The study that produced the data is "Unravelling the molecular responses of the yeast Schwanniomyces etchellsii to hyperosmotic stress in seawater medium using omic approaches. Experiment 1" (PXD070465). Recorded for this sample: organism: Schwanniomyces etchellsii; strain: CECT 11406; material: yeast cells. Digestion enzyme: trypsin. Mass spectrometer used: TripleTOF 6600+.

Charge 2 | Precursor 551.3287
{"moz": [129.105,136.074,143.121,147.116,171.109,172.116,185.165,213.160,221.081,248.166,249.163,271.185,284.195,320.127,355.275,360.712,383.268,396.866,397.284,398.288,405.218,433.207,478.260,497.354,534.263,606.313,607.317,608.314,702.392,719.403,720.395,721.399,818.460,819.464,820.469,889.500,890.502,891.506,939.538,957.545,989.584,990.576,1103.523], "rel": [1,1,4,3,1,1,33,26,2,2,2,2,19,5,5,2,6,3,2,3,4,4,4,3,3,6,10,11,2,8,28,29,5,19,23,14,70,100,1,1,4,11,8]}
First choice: IVAVLETQTK (high, 90%)
Elemental formula: C49H88N12O16; Monoisotopic mass: 1100.6441 Da; Intensity explained: 24%; Bond coverage: 4 of 9; Neutral mass: 1100.643 Da; Stretches of unproven order: I1-V2, E6-K10
Peak labels: a2 = 185.165, b2 = 213.160, b3 = 284.195, b4 = 383.268, y5 = 606.313, y6 = 719.403, y7 = 818.460, y8 = 889.500